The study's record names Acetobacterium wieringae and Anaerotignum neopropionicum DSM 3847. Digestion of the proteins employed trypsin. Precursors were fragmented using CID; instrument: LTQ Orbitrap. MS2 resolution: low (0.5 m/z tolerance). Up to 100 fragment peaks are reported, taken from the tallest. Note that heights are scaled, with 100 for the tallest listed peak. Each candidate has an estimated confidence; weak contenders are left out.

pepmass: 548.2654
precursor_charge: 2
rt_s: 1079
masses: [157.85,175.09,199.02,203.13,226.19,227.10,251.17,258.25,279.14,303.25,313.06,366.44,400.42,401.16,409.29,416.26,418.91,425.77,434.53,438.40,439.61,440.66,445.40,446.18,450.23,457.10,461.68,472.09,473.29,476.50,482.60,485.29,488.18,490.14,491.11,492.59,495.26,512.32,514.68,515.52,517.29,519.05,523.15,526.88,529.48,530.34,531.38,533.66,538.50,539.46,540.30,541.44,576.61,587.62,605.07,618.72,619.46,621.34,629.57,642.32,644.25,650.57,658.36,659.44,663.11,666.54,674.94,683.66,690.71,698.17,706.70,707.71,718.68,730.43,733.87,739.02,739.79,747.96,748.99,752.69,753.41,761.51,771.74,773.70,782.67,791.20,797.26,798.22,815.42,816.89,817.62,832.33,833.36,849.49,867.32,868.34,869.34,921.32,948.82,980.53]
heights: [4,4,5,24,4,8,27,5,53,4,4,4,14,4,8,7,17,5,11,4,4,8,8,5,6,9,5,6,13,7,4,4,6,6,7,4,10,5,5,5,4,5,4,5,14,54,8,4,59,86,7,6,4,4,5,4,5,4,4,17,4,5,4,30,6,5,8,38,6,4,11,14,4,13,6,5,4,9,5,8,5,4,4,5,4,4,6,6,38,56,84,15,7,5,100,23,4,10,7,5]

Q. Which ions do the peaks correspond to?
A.
  175.09 y1
  251.17 a2
  279.14 b2
  303.25 y2
  400.42 y8-H2O++
  409.29 y8++ or a4
  416.26 y3
  473.29 y4
  530.34 y5
  531.38 y5 13C
  539.46 precursor-H2O++
  642.32 y6-NH3
  659.44 y6
  730.43 y7
  817.62 y8
  921.32 b9

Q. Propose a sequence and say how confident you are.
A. FMSAEGGLQR, 99%

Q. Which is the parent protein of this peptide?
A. CO-methylating acetyl-CoA synthase (ACWI_32100, A0A1F2PDM8, Acetobacterium wieringae), residues 652 to 661 (shared; other genes: 2).